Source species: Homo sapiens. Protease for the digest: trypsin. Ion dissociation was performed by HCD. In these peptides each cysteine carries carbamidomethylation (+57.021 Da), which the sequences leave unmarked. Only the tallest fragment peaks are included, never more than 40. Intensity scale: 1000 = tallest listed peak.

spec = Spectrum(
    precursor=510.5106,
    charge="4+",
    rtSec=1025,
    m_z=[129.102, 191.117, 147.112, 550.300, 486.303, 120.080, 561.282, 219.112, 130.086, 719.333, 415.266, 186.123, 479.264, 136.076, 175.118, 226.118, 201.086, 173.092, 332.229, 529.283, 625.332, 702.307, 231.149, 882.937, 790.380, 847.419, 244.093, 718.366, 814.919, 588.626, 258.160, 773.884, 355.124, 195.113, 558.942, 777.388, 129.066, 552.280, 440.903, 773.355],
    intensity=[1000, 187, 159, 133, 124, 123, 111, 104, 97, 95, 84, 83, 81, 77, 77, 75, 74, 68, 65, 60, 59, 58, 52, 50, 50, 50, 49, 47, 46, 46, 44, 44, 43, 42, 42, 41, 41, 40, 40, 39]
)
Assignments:
immonium F: 120.080
y1-18: 129.102
y1-17: 130.086
y1: 147.112
b2-18: 258.160
y3: 332.229
y4-64: 415.266
y12^3+: 440.903
y4: 479.264
y5-64: 486.303
y10-64^2+: 529.283
y5: 550.300
y10-18^2+: 552.280
y10^2+: 561.282
y16^3+: 588.626
y11^2+: 625.332
b6-17: 702.307
y13^2+: 718.366
b6: 719.333
b7-17: 773.355
y14-17^2+: 773.884
b7: 790.380
Interpretation: KFAEQDAKEEANKAM[Oxidation]GKK [0.99]
Chemical formula: C86H143N25O30S; Theoretical neutral mass: 2038.0153 Da; Mass error: -1.0 ppm; Explained intensity: 68%; Backbone bonds with an ion: 9 of 17; From protein: Peptidyl-prolyl cis-trans isomerase FKBP5 (FKBP5, Q13451); Species: Homo sapiens; Precursor neutral mass: 2038.013 Da; Residues whose order the peaks leave open: K1-F2, A3-Q5, E9-K13, G16-K17